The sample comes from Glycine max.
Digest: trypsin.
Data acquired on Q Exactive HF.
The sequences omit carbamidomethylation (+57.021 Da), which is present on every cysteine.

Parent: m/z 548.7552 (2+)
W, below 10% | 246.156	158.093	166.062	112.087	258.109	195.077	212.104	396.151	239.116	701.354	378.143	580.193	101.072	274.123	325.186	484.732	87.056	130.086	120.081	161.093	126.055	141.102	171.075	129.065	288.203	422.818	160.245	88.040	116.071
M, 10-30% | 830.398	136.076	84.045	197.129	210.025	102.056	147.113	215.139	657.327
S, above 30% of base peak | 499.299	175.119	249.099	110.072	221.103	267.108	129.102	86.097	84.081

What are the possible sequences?
1) EHESDPNLR 0.99

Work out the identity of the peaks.
y1: 175.119
y2: 288.203
y4: 499.299
y6: 701.354
y7: 830.398
b2: 267.108
b3: 396.151
y1-NH3: 158.093
b2-H2O: 249.099
b3-H2O: 378.143
a1: 102.056
a2: 239.116
PN internal: 212.104
PNL internal: 325.186
imm(E-H2O): 84.045
imm(L/I): 86.097
imm(N): 87.056
imm(D): 88.040
imm(H): 110.072
imm(R-NH3): 112.087

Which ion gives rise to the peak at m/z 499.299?
m/z 499.299 = y4; the last 4 residues (PNLR), charge 1+.

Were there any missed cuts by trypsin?
Zero missed sites.

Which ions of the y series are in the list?
y1, y2, y4, y6 and y7.